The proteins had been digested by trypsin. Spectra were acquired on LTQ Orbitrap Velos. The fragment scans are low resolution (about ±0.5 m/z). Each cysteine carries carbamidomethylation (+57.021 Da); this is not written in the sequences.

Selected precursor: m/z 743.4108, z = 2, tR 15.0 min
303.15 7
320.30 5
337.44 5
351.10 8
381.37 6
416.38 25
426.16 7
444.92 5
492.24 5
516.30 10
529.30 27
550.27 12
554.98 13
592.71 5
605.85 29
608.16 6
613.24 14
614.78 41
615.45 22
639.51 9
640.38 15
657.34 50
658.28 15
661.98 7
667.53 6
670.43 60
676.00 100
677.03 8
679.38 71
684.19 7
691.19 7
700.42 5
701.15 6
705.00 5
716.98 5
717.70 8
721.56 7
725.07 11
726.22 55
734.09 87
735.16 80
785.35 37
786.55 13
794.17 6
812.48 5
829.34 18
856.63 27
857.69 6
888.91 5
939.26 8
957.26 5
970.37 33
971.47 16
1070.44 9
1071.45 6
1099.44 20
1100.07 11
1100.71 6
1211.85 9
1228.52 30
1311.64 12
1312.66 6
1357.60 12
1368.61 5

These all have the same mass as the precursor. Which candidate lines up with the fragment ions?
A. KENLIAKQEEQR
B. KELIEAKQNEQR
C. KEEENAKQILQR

C = KEEENAKQILQR.

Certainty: 99%
Fragment ions: [(303.15, "y2"), (351.10, "b6(2+)"), (416.38, "y3"), (516.30, "b4"), (529.30, "y4"), (550.27, "y9(2+)"), (605.85, "y10-18(2+)"), (613.24, "b5-17"), (614.78, "y10(2+)"), (640.38, "y5-17"), (657.34, "y5"), (658.28, "y5 iso1"), (670.43, "y11-18(2+)"), (679.38, "y11(2+)"), (684.19, "b6-17"), (701.15, "b6"), (734.09, "precursor-18(2+)"), (785.35, "y6"), (786.55, "y6 iso1"), (812.48, "b7-17"), (829.34, "b7"), (856.63, "y7"), (857.69, "y7 iso1"), (939.26, "b8-18"), (957.26, "b8"), (970.37, "y8"), (971.47, "y8 iso1"), (1070.44, "b9"), (1071.45, "b9 iso1"), (1099.44, "y9"), (1228.52, "y10"), (1311.64, "b11"), (1312.66, "b11 iso1"), (1357.60, "y11")]